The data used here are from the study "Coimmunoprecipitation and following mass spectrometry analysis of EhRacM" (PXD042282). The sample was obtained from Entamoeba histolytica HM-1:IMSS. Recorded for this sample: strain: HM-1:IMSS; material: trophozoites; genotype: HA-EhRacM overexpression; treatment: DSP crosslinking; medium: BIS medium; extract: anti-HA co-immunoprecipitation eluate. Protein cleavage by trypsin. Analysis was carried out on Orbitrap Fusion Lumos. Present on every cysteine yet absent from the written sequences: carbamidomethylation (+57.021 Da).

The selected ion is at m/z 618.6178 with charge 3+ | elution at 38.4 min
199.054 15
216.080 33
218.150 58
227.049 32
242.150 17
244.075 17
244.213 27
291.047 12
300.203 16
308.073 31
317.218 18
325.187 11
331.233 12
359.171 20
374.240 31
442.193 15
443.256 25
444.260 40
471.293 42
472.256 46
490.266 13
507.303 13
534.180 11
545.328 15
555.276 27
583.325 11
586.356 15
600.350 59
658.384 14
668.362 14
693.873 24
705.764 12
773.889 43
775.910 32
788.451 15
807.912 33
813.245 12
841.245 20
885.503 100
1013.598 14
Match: CM(ox)CGCGVKPSEQLIAK
Confidence in the match: high
Modified residues: oxidation on M2; Chemical formula: C74H128N22O25S4; Calculated monoisotopic mass: 1852.8304 Da; Mass error: +0.6 ppm; Bonds covered: 8 of 15; Source protein: Superoxide dismutase [Fe] (SODB, P34107); Taxon: Entamoeba histolytica; Neutral mass: 1852.832 Da; Order taken from the database: C1-M2, G4-V7, S10-Q12, A15-K16
What each peak is: 218.150 is y2 | 331.233 is y3 | 788.451 is y7 | 885.503 is y8 | 443.256 is y8^2 | 1013.598 is y9 | 507.303 is y9^2 | 693.873 is y13^2 | 773.889 is y14^2 | 308.073 is b2 | 841.245 is b7 | 705.764 is b12^2 | 244.075 is b2-CH4SO | 813.245 is a7 | 442.193 is int(PSEQ) | 555.276 is int(PSEQL) | 668.362 is int(PSEQLI)